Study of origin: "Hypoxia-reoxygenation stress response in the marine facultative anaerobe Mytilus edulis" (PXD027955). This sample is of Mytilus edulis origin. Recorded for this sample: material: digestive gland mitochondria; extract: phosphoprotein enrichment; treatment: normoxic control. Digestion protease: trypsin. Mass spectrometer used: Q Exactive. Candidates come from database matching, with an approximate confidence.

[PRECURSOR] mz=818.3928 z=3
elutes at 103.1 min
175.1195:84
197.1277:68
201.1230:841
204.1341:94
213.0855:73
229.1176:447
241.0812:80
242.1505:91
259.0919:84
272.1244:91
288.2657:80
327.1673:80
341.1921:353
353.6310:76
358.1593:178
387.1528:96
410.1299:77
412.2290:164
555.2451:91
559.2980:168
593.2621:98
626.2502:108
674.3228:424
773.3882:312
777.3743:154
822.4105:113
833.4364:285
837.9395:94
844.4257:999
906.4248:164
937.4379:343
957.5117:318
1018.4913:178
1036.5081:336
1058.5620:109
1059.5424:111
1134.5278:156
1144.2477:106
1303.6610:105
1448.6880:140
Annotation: y2 +GK at 204.13, y3 +H at 341.19, y4 +A at 412.23, y5 +F at 559.30, y6 +D at 674.32, y7 +V at 773.39, y8 +A at 844.43, y9 +I at 957.51, y10 +T at 1058.56, y13 +ETC[Carbamidomethyl] at 1448.69, b2 +DI at 229.12, b3 +E at 358.16, b7 at 906.42, b9 +VE at 1134.53, a2 at 201.12, internal EE-18 at 241.08, internal EE at 259.09, internal EEQ at 387.15
Proposed peptide: DIEEQYKVETC[Carbamidomethyl]TIAVDFAHGK
Confidence: 99%
Mods: carbamidomethylation on C11
Molecular formula: C107H165N27O37S
Calculated monoisotopic mass: 2452.1580 Da
Share of listed intensity explained: 64%
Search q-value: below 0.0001
Stretches of unproven order: D1-I2, E4-K7, T10-C11, G20-K21